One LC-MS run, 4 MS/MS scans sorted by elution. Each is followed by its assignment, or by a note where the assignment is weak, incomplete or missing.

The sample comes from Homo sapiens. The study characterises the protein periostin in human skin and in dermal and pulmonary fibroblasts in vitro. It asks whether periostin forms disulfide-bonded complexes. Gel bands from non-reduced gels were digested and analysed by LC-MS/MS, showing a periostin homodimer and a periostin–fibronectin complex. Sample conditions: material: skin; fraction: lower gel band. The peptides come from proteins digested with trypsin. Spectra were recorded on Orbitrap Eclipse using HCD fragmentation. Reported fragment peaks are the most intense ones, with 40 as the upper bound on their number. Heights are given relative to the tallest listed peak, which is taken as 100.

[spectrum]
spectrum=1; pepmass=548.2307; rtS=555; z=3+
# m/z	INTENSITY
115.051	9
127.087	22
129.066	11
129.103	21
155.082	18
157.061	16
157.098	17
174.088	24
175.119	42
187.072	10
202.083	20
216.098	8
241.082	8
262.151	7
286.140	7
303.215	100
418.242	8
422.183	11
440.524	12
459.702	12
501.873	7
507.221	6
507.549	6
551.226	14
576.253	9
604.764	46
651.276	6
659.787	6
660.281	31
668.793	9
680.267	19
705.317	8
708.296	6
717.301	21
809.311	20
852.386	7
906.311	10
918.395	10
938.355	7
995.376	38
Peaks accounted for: 174.09: a2, 175.12: y1, 202.08: b2, 303.22: y2, 418.24: y3, 705.32: y6, 852.39: y7
Suggested sequence: NSQGSE[Carbamidomethyl]MFGDDDKR (45%); alternatively NSQGSEM[Carbamidomethyl]FGDDDKR (25%); alternatively anything else (30%)
The site of the modification is ambiguous.

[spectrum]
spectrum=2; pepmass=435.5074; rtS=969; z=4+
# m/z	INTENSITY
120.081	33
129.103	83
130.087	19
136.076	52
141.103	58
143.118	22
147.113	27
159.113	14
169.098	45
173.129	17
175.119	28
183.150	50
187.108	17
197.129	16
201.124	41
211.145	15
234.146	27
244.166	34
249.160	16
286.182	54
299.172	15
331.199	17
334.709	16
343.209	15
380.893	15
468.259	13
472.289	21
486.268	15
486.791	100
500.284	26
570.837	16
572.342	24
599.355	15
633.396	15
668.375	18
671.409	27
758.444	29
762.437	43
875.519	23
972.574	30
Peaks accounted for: 129.10: y1-H2O, 130.09: y1-NH3, 147.11: y1, 159.11: a2, 169.10: b2-H2O, 187.11: b2, 234.15: y2, 380.89: y10+++, 468.26: b5-H2O, 486.27: b5, 486.79: y8++, 570.84: y10++, 599.36: b6, 633.40: y5, 762.44: y6, 875.52: y7, 972.57: y8
Suggested sequence: VSNKGLPAPIEK[Carbamidomethyl]TISK (70%); alternatively anything else (30%)

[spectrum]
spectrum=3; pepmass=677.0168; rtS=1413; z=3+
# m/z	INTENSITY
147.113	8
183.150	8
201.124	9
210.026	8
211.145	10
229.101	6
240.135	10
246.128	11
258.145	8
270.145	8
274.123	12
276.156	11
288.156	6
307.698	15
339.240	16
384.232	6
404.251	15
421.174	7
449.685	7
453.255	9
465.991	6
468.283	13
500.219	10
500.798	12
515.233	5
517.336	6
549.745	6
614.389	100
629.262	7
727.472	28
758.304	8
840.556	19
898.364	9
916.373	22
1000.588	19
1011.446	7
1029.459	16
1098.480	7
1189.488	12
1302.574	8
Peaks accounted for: 147.11: y1, 183.15: internal LP-CO, 211.15: internal LP, 229.10: a2, 246.13: internal LC[Carbamidomethyl]-CO, 258.15: y2-H2O, 274.12: internal LC[Carbamidomethyl], 276.16: y2, 307.70: y5++, 339.24: internal PLK, 404.25: y3, 421.17: b7-H2O++, 449.69: b8-H2O++, 468.28: internal PLKE, 500.22: b4, 500.80: y8++, 515.23: b9++, 517.34: y4, 614.39: y5, 629.26: b5, 727.47: y6, 758.30: b6, 840.56: y7, 898.36: b8-H2O, 916.37: b8, 1000.59: y8, 1011.45: b9-H2O, 1029.46: b9, 1189.49: b10, 1302.57: b11
Suggested sequence: C[Pyro-carbamidomethyl]IKDEETGLC[Carbamidomethyl]LLPLKEK (70%); alternatively anything else (30%)

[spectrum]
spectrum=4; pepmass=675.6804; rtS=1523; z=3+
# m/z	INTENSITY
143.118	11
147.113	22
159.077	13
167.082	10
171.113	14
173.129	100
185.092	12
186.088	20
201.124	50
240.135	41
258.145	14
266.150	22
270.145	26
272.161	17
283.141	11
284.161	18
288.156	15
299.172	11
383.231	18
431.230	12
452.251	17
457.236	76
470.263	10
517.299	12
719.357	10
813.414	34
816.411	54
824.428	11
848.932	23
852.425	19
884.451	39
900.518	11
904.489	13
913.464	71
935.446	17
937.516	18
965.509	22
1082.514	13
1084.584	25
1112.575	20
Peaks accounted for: none
Suggested sequence: unassigned